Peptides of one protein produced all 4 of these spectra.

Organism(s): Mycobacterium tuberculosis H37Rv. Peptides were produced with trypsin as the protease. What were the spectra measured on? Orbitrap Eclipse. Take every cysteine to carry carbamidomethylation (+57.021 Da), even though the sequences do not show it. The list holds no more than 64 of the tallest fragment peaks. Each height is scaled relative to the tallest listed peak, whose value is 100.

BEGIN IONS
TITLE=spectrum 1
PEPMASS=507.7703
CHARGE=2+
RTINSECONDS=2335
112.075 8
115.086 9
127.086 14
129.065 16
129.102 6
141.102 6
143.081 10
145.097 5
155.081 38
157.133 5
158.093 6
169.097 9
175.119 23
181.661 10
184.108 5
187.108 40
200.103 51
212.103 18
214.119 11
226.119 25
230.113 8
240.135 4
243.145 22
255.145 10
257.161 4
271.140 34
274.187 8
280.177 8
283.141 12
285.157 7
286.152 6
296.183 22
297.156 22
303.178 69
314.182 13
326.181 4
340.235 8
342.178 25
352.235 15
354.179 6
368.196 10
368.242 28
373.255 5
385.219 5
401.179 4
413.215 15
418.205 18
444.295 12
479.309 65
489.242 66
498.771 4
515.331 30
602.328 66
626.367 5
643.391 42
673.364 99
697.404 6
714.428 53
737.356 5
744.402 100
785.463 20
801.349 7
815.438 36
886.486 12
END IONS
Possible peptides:
- GAAAAAIADGAR [almost certain]
Labelled peaks:
m/z 115.086: internal AA-CO
m/z 129.065: b2
m/z 143.081: internal AA
m/z 158.093: y1-NH3
m/z 175.119: y1
m/z 200.103: b3
m/z 214.119: internal AAA
m/z 243.145: a4
m/z 271.140: b4
m/z 285.157: internal AAAA
m/z 286.152: y3-NH3
m/z 303.178: y3
m/z 314.182: a5
m/z 342.178: b5
m/z 385.219: a6
m/z 401.179: y4-NH3
m/z 413.215: b6
m/z 418.205: y4
m/z 489.242: y5
m/z 498.771: p-H2O^2
m/z 602.328: y6
m/z 673.364: y7
m/z 744.402: y8
m/z 815.438: y9

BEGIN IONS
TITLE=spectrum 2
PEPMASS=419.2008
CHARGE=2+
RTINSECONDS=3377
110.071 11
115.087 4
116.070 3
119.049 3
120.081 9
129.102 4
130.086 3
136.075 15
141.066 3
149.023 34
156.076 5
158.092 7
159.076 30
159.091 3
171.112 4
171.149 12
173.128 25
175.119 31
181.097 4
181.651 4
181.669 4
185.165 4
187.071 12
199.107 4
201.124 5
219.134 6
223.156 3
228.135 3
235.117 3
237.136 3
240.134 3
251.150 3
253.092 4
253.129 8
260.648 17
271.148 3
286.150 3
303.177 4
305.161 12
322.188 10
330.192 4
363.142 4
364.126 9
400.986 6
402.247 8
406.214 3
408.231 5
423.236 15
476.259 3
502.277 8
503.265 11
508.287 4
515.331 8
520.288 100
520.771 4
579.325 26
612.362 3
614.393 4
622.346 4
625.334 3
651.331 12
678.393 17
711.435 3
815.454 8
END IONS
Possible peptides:
- DAMPTFR [almost certain]
Labelled peaks:
m/z 120.081: immonium F
m/z 158.092: y1-NH3
m/z 159.076: a2
m/z 171.112: internal PT-CO
m/z 175.119: y1
m/z 181.097: internal PT-H2O
m/z 187.071: b2
m/z 199.107: internal PT
m/z 260.648: y4^2
m/z 305.161: y2-NH3
m/z 322.188: y2
m/z 423.236: y3
m/z 502.277: y4-H2O
m/z 503.265: y4-NH3
m/z 520.288: y4
m/z 651.331: y5
Likely interfering peptide: VVQDHVASVFR/3 at m/z 419.56, with y4 508.287, y5 579.325, y6 678.393, y7 815.454

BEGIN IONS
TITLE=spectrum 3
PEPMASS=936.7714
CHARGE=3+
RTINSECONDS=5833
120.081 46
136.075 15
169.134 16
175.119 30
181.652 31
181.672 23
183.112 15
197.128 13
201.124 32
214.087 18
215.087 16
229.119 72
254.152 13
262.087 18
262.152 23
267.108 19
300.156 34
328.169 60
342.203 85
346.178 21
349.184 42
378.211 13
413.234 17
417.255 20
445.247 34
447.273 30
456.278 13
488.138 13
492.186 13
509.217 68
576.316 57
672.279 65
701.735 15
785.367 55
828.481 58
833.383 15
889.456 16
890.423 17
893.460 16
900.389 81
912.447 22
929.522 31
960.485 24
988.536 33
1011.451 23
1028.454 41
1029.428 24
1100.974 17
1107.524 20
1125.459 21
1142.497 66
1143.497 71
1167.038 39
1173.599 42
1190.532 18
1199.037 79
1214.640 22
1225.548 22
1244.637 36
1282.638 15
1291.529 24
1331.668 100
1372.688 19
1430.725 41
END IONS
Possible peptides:
- LDLAPVLHEPESAFM[Oxidation]NQDLYCSSR [almost certain]
Labelled peaks:
m/z 120.081: immonium F
m/z 136.075: immonium Y
m/z 169.134: internal PV-CO
m/z 175.119: y1
m/z 197.128: internal PV
m/z 201.124: a2
m/z 229.119: b2
m/z 262.087: internal M[Oxidation]N
m/z 262.152: y2
m/z 267.108: internal HE
m/z 300.156: internal DLA
m/z 342.203: b3
m/z 349.184: y3
m/z 413.234: b4
m/z 447.273: internal PVLH
m/z 492.186: y4-NH3
m/z 509.217: y4
m/z 576.316: internal PVLHE
m/z 672.279: y5
m/z 785.367: y6
m/z 900.389: y7
m/z 988.536: b9
m/z 1028.454: y8
m/z 1125.459: y9-NH3
m/z 1142.497: y9
m/z 1143.497: y9 13C
m/z 1214.640: b11
m/z 1225.548: y21-NH3^2
m/z 1372.688: b13

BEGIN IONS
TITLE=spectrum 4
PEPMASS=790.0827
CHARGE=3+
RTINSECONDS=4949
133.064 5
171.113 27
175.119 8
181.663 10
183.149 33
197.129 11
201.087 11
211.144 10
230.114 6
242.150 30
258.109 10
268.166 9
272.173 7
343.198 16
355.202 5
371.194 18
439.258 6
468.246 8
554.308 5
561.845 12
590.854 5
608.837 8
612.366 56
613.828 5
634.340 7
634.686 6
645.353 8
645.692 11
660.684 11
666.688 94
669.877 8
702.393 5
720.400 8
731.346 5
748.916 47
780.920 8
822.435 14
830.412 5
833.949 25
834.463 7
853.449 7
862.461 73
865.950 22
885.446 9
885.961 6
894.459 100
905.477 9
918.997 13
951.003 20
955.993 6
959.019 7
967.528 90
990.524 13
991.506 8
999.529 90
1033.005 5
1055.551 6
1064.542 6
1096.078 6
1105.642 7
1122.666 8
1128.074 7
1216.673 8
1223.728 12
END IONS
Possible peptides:
- LGAEPIGSM[Oxidation]GTDTPVAVLSQRPR [almost certain]
Labelled peaks:
m/z 171.113: b2
m/z 175.119: y1
m/z 183.149: internal PI-CO
m/z 197.129: internal PV
m/z 201.087: internal AE
m/z 211.144: internal PI
m/z 242.150: b3
m/z 258.109: internal GAE
m/z 268.166: internal PIG
m/z 272.173: y2
m/z 343.198: a4
m/z 371.194: b4
m/z 468.246: b5
m/z 561.845: y10^2
m/z 612.366: y11^2
m/z 669.877: y12^2
m/z 720.400: y13^2
m/z 748.916: y14^2
m/z 822.435: y15^2
m/z 833.949: y16-CH4SO^2
m/z 862.461: y17-CH4SO^2
m/z 865.950: y16^2
m/z 885.446: y17-H2O^2
m/z 894.459: y17^2
m/z 918.997: y18-CH4SO^2
m/z 951.003: y18^2
m/z 967.528: y19-CH4SO^2
m/z 990.524: y19-H2O^2
m/z 999.529: y19^2
m/z 1096.078: y22-CH4SO^2
m/z 1105.642: y10-NH3
m/z 1122.666: y10
m/z 1128.074: y22^2
m/z 1223.728: y11

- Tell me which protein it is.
  Glutamate synthase [NADPH] large chain (gltB, P96218).